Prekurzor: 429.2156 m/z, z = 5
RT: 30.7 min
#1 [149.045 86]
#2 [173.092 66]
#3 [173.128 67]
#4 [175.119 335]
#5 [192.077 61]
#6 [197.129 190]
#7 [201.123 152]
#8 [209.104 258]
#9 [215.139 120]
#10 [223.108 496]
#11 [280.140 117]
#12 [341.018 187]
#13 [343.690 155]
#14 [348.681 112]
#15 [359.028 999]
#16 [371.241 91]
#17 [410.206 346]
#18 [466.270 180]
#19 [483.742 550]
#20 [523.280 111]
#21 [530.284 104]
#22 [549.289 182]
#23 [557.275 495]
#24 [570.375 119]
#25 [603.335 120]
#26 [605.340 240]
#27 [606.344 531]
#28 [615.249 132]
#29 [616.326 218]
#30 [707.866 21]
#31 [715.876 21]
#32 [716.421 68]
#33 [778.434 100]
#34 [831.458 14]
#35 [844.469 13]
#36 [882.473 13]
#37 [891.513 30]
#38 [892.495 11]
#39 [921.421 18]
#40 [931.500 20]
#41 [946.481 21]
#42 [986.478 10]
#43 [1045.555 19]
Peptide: AHAYGDPNTGLNSQLHYKR
P(correct): 99%
Chemical formula: C93H140N30O29; Calculated mass: 2141.0402 Da; Error: +0.6 ppm; From protein: Transcription factor 20 (Tcf20, Q9EPQ8); Position in protein: 1097-1115; Taxon: Mus musculus
Identified fragments:
175.119: y1
209.104: b2
280.140: b3
466.270: y3
523.280: y8^2
603.335: y4
615.249: b6
715.876: y12^2
716.421: y5
844.469: y6
931.500: y7
1045.555: y8

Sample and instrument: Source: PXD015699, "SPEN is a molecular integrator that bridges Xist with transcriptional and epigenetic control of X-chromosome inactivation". Sample species: Mus musculus. Experimental condition: material: nuclear extract; extract: GFP-trap immunoprecipitate. For digestion, trypsin was used. The instrument was Q Exactive HF-X, and the fragmentation method was HCD.